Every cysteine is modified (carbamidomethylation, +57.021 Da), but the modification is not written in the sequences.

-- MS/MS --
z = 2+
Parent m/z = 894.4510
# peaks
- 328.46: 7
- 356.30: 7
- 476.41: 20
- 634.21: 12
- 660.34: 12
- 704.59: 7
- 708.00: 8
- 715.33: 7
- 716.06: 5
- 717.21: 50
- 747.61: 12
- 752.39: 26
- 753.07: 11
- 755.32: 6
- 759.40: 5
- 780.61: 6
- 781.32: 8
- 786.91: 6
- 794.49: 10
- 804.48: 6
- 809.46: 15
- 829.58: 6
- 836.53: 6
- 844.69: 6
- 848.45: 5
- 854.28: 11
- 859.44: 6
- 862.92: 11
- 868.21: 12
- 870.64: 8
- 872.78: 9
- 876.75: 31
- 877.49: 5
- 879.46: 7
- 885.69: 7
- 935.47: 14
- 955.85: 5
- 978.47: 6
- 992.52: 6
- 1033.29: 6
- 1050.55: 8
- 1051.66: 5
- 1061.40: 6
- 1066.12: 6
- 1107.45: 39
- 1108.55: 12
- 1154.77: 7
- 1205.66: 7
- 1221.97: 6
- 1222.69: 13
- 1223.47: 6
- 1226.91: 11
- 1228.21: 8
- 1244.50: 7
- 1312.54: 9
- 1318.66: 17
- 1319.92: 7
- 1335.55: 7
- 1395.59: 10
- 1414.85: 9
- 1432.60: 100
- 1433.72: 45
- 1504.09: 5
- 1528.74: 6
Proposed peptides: {"GLNAPLDGDSTLSATLDK": "99%"}
PTMs: none; Elemental formula: C75H126N20O30; Theoretical neutral mass: 1786.8949 Da; Error: -4.2 ppm; Intensity explained: 55%; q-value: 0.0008; Measured neutral mass: 1786.887 Da; Order taken from the database: G1-L2, S13-A14, T15-K18
Labelled peaks: y4 = 476.41 | y6 = 634.21 | y7 = 747.61 | y8 = 848.45 | y9 = 935.47 | y10 = 1050.55 | y11 = 1107.45 | y12 = 1222.69 | y13 = 1335.55 | y14 = 1432.60 | y14^2+ = 717.21 | y15^2+ = 752.39 | y16^2+ = 809.46 | b4 = 356.30 | b14 = 1312.54 | y13-NH3 = 1318.66 | b15-H2O = 1395.59 | y10 isotope = 1051.66 | y11 isotope = 1108.55 | y14 isotope = 1433.72

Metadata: Species: Serendipita vermifera MAFF 305830. Recorded for this sample: method: 2D LC-MS/MS, LTQ Orbitrap. Enzyme: trypsin. The fragment scans are low resolution (about ±0.5 m/z).